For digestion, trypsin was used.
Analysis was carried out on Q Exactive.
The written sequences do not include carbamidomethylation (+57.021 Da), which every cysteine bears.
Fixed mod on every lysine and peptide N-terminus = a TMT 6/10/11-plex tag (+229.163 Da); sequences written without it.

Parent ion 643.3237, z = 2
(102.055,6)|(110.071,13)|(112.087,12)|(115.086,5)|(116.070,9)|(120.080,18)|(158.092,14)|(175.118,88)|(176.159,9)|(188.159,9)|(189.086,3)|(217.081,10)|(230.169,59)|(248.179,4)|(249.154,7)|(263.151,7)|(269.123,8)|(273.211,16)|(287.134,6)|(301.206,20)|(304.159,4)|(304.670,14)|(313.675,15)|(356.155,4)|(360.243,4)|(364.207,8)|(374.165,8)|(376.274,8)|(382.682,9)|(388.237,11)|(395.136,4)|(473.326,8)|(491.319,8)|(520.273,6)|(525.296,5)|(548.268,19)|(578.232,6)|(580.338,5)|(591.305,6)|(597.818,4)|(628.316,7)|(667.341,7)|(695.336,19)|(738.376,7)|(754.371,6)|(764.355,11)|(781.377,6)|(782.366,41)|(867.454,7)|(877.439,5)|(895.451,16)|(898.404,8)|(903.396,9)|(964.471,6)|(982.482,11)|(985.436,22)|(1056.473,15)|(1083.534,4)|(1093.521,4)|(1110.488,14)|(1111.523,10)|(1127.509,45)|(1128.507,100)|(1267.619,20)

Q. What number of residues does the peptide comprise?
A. A total of 9 residues.

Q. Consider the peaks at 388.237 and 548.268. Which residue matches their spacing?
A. The gap amounts to 160.031; the matching residue is cysteine (C) with carbamidomethylation at residue mass 160.031.

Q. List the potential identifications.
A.
1. ASCFSLSER, 99%

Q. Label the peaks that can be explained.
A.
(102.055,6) imm. E|(110.071,13) ?|(112.087,12) imm. R-NH3|(115.086,5) ?|(116.070,9) ?|(120.080,18) imm. F|(158.092,14) y1-NH3|(175.118,88) y1|(176.159,9) ?|(188.159,9) ?|(189.086,3) internal SE-CO|(217.081,10) internal SE|(230.169,59) cleaved tag|(248.179,4) ?|(249.154,7) ?|(263.151,7) ?|(269.123,8) ?|(273.211,16) a1|(287.134,6) y2-NH3|(301.206,20) b1|(304.159,4) y2|(304.670,14) ?|(313.675,15) ?|(356.155,4) ?|(360.243,4) a2|(364.207,8) ?|(374.165,8) y3-NH3|(376.274,8) ?|(382.682,9) ?|(388.237,11) b2|(395.136,4) internal SCF|(473.326,8) ?|(491.319,8) ?|(520.273,6) a3|(525.296,5) ?|(548.268,19) b3|(578.232,6) ?|(580.338,5) ?|(591.305,6) y5|(597.818,4) ?|(628.316,7) ?|(667.341,7) a4|(695.336,19) b4|(738.376,7) y6|(754.371,6) a5|(764.355,11) b5-H2O|(781.377,6) ?|(782.366,41) b5|(867.454,7) a6|(877.439,5) b6-H2O|(895.451,16) b6|(898.404,8) y7|(903.396,9) ?|(964.471,6) b7-H2O|(982.482,11) b7|(985.436,22) y8|(1056.473,15) ?|(1083.534,4) a8|(1093.521,4) b8-H2O|(1110.488,14) ?|(1111.523,10) b8|(1127.509,45) ?|(1128.507,100) ?|(1267.619,20) ?

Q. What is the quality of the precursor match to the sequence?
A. The computed m/z is 643.3240; the error is therefore -0.5 ppm.

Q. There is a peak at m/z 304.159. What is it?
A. The peak at m/z 304.159 is the ion y2, which here means the last 2 residues (ER), charge 1+.

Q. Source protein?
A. MRH domain-containing protein (NEMVEDRAFT_v1g238581, A7RIP3), residues 405 to 413.